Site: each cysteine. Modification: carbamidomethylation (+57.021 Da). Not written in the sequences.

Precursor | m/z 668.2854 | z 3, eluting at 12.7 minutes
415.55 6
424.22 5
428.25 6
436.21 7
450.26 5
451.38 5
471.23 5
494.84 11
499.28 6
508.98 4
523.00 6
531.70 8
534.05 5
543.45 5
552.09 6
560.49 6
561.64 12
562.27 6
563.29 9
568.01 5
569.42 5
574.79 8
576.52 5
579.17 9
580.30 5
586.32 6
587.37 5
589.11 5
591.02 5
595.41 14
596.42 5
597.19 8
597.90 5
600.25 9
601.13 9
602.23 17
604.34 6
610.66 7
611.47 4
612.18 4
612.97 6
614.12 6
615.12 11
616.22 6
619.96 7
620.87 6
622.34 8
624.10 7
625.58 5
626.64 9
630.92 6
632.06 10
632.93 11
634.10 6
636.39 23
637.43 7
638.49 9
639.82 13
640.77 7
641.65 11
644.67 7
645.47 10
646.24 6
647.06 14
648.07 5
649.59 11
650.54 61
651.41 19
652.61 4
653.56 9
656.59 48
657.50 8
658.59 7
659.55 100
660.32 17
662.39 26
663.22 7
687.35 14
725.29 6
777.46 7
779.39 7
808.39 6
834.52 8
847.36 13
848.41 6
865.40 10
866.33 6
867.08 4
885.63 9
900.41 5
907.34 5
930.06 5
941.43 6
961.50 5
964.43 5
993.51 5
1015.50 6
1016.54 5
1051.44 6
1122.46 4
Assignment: AHLCDSQETNCSTAGHSK
Confidence in the match: 0.99
Molecular formula: C77H123N27O32S2; Theoretical neutral mass: 2001.8269 Da; Precursor error: +3.7 ppm; Intensity explained: 13%; Bonds covered: 9 of 17; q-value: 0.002; Measured neutral mass: 2001.834 Da; Peptide ends: one end was not made by the enzyme
Fragment matches: y4 at 428.25; y5 at 499.28; y10^2+ at 531.70; b5-H2O or b10^2+ at 579.17; b5 at 597.19; y6 at 600.25; precursor-H2O^3+ at 662.39; y7 at 687.35; y8 at 847.36; y8 isotope at 848.41; b16^2+ at 885.63; b8 at 941.43; y9 at 961.50

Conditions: The instrument in this experiment was Orbitrap Fusion ETD; ions were fragmented by CID. The fragment scans are low resolution (about ±0.5 m/z). The peptides are synthetic standards.